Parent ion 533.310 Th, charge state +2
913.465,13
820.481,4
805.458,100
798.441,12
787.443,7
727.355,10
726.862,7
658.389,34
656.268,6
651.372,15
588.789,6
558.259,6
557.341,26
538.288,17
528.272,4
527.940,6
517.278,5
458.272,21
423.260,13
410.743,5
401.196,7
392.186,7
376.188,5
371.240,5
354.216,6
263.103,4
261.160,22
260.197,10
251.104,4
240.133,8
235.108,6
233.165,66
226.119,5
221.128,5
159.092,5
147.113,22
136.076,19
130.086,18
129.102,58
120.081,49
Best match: FIFTVSPVR
Posterior probability: 99%
Modified residues: none
Chemical formula: C52H80N12O12
Protein match: GSCFA domain protein (Celly_0692, F0RBR0)
Residues: 181-189
Taxon: Cellulophaga lytica
Observed mass: 1064.605 Da
Stretches of unproven order: F1-I2, P7-R9
Assignments: 805.458 = y(7) | 233.165 = a(2) | 120.081 = immonium F | 658.389 = y(6) | 557.341 = y(5) | 261.160 = b(2) | 458.272 = y(4) | 787.443 = y(7)-H2O | 354.216 = y(3)-NH3 | 371.240 = y(3) | 221.128 = y(4)-NH3^2+
Probably mixed in: KQWDKDFLDYLK [z=3] - 147.113 = y(1) | 260.197 = y(2) | 423.260 = y(3) | 538.288 = y(4) | 651.372 = y(5) | 798.441 = y(6) | 913.465 = y(7)

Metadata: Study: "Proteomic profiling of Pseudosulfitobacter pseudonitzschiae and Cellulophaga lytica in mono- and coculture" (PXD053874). The study covers Cellulophaga lytica and Pseudosulfitobacter pseudonitzschiae. The protein sample was treated with trypsin for digestion. MS/MS on Orbitrap Exploris 480, fragmentation by HCD.